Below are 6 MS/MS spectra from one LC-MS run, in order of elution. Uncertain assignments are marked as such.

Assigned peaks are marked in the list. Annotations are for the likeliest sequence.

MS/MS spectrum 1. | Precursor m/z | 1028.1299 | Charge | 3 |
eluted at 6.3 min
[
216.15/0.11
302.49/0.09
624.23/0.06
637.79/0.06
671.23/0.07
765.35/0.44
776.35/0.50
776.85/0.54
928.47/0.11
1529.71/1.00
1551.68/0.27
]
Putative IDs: no reliable match

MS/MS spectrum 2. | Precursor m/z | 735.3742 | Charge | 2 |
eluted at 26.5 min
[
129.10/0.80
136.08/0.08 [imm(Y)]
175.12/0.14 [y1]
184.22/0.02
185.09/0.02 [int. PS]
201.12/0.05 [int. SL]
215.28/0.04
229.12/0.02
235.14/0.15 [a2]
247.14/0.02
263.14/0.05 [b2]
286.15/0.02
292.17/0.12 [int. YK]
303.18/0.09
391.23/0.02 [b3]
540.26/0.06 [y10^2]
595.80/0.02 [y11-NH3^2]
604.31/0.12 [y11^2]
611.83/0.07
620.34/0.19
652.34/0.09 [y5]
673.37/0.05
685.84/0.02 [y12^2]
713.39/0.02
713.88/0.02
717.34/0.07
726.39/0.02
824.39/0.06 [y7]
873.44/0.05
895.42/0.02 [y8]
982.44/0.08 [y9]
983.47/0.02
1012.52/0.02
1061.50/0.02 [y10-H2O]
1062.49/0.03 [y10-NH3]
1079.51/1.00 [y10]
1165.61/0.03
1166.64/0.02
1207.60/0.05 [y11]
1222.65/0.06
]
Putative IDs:
#1 VYKPSAGN(+0.98)NSLYR - highly likely
Elemental formula: C65H100N18O21; Calculated mass: 1468.7310 Da; Bonds covered: 8 of 12

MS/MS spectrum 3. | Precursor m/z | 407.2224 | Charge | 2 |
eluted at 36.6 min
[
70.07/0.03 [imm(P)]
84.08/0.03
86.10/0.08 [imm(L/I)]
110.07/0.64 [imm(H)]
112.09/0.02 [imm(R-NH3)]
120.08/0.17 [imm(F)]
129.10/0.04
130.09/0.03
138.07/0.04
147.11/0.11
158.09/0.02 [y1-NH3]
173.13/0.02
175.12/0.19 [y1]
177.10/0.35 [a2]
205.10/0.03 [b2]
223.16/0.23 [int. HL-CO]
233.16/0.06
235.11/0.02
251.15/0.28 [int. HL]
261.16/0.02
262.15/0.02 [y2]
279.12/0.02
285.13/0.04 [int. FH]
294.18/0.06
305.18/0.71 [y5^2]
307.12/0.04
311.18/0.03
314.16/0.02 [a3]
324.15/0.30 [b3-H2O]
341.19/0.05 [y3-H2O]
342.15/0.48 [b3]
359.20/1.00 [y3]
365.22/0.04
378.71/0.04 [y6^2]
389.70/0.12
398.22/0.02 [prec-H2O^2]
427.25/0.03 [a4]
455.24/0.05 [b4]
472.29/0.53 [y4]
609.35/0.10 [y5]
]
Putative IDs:
#1 GFHLPSR - almost certain
Elemental formula: C37H56N12O9; Calculated mass: 812.4293 Da; Bonds covered: 6 of 6; Cleavage: one end was not made by the enzyme

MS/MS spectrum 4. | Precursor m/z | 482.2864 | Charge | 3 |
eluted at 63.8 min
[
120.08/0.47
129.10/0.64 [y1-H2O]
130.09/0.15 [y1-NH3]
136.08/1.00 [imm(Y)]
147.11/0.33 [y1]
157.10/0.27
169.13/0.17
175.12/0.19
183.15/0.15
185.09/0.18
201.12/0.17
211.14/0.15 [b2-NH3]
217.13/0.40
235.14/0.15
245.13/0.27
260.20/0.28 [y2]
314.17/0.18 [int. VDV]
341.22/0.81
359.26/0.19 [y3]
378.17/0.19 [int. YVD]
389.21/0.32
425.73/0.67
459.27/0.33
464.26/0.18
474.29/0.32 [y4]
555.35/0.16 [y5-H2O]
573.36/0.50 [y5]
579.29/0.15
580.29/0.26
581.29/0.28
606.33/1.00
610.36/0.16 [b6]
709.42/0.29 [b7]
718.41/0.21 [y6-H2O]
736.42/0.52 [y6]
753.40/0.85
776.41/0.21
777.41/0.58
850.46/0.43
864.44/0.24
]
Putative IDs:
#1 VKD(-18.01)LATVYVDVLK - more likely than not
#2 VKDLAT(-18.01)VYVDVLK - less likely

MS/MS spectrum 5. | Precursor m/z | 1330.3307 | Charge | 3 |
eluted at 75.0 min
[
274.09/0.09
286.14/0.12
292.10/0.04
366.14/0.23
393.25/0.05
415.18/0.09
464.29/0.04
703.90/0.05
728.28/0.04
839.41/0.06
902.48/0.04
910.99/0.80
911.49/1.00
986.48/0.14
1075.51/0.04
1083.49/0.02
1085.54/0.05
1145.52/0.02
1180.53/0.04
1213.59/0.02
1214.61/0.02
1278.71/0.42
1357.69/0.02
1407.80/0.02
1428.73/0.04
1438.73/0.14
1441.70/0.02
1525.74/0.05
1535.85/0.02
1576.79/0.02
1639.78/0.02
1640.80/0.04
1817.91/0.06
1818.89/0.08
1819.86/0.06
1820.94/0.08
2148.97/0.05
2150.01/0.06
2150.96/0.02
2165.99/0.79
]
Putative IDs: unassigned

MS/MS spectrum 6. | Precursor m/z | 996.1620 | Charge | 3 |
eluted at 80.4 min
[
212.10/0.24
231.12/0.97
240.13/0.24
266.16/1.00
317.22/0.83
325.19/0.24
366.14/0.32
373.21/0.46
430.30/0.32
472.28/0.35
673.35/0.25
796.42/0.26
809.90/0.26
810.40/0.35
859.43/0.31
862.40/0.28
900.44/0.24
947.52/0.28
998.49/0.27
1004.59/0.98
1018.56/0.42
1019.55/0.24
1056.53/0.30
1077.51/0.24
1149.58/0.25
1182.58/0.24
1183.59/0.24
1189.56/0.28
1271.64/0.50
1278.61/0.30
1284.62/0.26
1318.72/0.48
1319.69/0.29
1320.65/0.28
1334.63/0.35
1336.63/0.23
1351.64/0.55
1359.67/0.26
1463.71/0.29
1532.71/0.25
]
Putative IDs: unidentified

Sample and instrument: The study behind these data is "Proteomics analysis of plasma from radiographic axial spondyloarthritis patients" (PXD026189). Sample origin: Homo sapiens. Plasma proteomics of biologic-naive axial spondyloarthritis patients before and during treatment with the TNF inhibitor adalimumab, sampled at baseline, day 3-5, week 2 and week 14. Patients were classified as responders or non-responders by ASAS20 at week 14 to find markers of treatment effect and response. Experimental condition: material: depleted plasma; treatment: adalimumab; clinical group: axial spondyloarthritis, non-responder. Digestion was done with trypsin. These spectra were measured on Q Exactive HF.